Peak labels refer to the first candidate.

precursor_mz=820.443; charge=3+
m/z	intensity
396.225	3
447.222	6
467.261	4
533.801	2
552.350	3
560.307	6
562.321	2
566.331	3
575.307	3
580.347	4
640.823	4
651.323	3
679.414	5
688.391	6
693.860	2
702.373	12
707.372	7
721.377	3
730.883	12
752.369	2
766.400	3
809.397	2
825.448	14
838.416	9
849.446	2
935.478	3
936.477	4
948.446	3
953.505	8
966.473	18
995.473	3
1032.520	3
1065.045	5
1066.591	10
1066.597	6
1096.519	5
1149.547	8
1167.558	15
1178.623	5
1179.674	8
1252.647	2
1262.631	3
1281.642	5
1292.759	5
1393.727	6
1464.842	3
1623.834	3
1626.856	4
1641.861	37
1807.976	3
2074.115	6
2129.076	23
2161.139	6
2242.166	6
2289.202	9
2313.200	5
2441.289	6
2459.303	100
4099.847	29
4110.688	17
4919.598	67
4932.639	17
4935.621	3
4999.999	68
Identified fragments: y5 = 575.307; y6 +I = 688.391; y7 +H = 825.448; y8 +Q = 953.505; y9 +I = 1066.591; y9++ = 533.801; y10 +I = 1179.674; y11 +L = 1292.759; y13 +TA = 1464.842; y18 = 2074.115; y19 +S = 2161.139; y21 +GA = 2289.202; b7 = 651.323; b8 +T = 752.369; b9 +G = 809.397; b10 +W = 995.473; b11 +T = 1096.519; b12 +A = 1167.558; b13++ +L = 640.823; b14 +I = 1393.727; b20 = 2129.076; b20++ = 1065.045; b21 +I = 2242.166; b22 +A = 2313.200; y8-NH3 = 936.477; b12-H2O = 1149.547; b13-H2O = 1262.631; p = 2459.303
Candidates, best first:
  GLGASHQTGWTALIIQHIEDIAK, probability 99%
Chemical formula: C110H175N31O33
Matched intensity: 42%
Bond coverage: 18 of 22

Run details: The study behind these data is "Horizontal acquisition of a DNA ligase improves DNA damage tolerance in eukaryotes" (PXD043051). Sample origin: Adineta vaga. Recorded for this sample: material: whole animal soluble protein extract. The peptides result from digestion with trypsin. Spectrometer: timsTOF Pro.